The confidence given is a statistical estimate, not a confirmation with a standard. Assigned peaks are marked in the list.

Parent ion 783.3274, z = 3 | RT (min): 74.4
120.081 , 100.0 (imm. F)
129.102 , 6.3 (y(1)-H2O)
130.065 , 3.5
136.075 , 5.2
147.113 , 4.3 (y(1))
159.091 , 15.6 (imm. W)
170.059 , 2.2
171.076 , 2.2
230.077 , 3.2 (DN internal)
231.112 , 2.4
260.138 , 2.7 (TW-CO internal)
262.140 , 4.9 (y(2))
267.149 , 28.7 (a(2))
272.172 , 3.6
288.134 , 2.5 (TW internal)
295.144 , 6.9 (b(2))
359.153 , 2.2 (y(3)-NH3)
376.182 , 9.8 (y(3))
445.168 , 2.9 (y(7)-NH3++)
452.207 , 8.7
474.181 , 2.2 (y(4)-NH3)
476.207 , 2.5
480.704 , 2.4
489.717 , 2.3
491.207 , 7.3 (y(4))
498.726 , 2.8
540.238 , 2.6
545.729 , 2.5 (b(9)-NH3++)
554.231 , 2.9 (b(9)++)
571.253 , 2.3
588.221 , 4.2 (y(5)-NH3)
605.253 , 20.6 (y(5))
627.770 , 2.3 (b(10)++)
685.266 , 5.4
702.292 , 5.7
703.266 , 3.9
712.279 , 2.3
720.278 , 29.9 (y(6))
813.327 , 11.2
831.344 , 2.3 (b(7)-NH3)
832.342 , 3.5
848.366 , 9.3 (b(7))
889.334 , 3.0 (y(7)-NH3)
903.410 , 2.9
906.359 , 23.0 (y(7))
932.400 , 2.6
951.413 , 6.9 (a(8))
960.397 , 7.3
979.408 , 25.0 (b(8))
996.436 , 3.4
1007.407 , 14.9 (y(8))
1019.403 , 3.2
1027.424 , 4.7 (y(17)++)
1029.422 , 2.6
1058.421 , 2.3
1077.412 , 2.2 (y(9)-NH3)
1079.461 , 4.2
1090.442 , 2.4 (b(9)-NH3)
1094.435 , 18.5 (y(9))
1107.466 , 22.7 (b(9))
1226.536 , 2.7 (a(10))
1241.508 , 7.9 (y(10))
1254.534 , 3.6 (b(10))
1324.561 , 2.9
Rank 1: FFTSH(+57.02)NGMQFSTWDNDNDK [moderate]
Neutral mass: 2346.960 Da

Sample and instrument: Species of origin: Homo sapiens. Recorded for this sample: material: L-PRF conditioned medium; extract: conditioned medium, 3 kDa ultrafiltration. Digestion of the proteins employed trypsin. Recorded with HCD fragmentation (instrument: LTQ Orbitrap Elite).